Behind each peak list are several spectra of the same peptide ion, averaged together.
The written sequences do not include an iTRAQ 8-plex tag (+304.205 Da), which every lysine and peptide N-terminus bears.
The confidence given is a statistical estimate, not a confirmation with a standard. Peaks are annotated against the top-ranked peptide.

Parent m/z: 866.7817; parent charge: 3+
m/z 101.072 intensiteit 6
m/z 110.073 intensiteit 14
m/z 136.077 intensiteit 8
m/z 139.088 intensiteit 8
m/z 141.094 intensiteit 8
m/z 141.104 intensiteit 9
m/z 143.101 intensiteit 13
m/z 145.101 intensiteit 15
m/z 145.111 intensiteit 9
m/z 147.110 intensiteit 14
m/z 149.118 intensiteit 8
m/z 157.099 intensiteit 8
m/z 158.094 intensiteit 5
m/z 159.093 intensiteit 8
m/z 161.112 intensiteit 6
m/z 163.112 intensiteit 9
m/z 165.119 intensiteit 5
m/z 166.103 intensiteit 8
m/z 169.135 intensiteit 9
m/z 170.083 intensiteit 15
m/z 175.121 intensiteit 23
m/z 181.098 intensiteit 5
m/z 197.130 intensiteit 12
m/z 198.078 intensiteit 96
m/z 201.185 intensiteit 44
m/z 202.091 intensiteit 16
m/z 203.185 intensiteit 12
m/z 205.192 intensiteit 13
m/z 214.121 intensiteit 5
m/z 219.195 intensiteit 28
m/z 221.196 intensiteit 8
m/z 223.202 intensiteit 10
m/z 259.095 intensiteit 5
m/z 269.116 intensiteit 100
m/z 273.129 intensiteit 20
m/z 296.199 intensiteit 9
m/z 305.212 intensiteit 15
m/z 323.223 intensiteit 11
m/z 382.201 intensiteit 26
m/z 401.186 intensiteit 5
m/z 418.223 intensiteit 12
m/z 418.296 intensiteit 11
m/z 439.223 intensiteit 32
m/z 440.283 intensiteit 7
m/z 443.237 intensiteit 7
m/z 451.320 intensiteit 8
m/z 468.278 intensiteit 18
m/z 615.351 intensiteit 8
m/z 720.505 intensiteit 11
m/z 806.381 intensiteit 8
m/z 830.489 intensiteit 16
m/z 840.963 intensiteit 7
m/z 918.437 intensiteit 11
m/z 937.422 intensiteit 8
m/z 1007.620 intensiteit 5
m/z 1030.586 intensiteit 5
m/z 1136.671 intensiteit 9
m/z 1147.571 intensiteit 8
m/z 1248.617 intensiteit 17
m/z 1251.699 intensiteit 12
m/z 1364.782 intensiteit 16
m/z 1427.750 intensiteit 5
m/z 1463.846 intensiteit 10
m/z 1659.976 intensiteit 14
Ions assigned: 136.077 (Imm-Y) | 158.094 (y1-NH3) | 159.093 (Imm-W) | 175.121 (y1) | 305.212 (intact tag) | 418.223 (y3) | 440.283 (a1) | 468.278 (b1) | 615.351 (b2) | 806.381 (y7) | 840.963 (y12(2+)) | 918.437 (b5) | 937.422 (y8) | 1248.617 (y11)
Possible sequences:
1) YFMGDKPTLMSATEWGR (99%)
Mods: only the fixed ones; Calculated mass: 2597.3232 Da; Cleavages seen: 8 of 16; Protein: Soluble lytic murein transglycosylase (slt, P0AGC3); Position in protein: 627-643; Species: Escherichia coli; Order taken from the database: M3-D5, P7-L9, S11-E14, W15-G16

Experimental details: organism=Escherichia coli. Ion dissociation was performed by HCD.